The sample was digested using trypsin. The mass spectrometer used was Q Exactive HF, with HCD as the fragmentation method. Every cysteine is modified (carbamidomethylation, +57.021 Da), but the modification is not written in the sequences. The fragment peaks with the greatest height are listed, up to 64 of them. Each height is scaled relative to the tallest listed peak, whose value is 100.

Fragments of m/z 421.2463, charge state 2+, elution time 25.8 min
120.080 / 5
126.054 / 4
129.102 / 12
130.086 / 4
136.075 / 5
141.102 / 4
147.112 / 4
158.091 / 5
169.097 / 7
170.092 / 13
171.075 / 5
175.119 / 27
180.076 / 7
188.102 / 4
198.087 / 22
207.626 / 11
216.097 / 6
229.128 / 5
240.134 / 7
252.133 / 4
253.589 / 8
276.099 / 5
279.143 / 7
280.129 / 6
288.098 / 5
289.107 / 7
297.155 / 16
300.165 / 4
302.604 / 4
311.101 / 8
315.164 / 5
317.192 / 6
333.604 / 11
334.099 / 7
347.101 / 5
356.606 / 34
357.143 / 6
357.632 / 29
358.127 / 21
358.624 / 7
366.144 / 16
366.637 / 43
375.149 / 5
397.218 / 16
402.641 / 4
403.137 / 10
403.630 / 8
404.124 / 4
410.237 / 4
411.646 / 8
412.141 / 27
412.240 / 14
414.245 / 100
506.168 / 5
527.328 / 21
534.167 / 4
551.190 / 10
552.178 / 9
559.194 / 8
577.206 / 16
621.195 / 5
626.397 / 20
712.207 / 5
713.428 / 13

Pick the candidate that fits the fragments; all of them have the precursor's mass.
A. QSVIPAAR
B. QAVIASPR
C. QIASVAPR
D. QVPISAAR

Best fit: A
Per candidate, the matched b and y ions number 9 for A, 2 for B, 2 for C and 3 for D.

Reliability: near certain
Peak assignments: 414.245 [y4], 175.119 [y1], 198.087 [b2-H2O], 527.328 [y5], 626.397 [y6], 397.218 [y4-NH3], 297.155 [b3-H2O], 412.240 [prec-H2O^2+], 713.428 [y7], 207.626 [y4^2+], 240.134 [int(PAA)], 169.097 [int(PA)], 216.097 [b2], 317.192 [y3], 229.128 [y2-NH3], 315.164 [b3], 158.091 [y1-NH3], 410.237 [b4-H2O], 188.102 [a2], 141.102 [int(PA-CO)], 300.165 [y3-NH3]